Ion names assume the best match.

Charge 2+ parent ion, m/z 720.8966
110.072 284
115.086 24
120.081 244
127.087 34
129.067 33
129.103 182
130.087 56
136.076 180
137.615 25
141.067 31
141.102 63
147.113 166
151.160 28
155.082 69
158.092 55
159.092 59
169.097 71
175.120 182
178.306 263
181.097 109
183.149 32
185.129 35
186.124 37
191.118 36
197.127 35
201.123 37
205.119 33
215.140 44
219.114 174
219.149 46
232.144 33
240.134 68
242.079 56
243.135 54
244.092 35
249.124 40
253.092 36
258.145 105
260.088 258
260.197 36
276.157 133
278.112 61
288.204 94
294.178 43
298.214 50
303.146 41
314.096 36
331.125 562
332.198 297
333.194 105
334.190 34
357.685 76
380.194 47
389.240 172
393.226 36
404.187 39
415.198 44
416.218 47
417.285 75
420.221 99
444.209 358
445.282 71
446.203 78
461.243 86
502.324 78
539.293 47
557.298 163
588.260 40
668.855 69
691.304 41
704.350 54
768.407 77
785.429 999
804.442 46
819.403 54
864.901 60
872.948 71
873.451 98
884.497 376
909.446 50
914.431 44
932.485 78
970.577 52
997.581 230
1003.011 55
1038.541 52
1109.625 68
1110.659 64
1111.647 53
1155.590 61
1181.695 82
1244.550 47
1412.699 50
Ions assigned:
mz,ion
158.092,y(1)-NH3
175.120,y(1)
240.134,internal GVT-H2O
242.079,b(2)-H2O
258.145,internal GVT
260.088,b(2)
298.214,internal ALL
331.125,b(3)
416.218,a(4)
444.209,b(4)
557.298,b(5)
768.407,y(7)-NH3
785.429,y(7)
884.497,y(8)
997.581,y(9)
1110.659,y(10)
1181.695,y(11)
Leading candidate: [Carbamidomethyl]-SDALLVPQQGVTR, 0.45 / SD[Carbamidomethyl]ALLVPQQGVTR, 0.30
Neutral mass: 1439.779 Da

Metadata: Proteins were digested with trypsin. Recorded with HCD fragmentation (instrument: Orbitrap Fusion Lumos).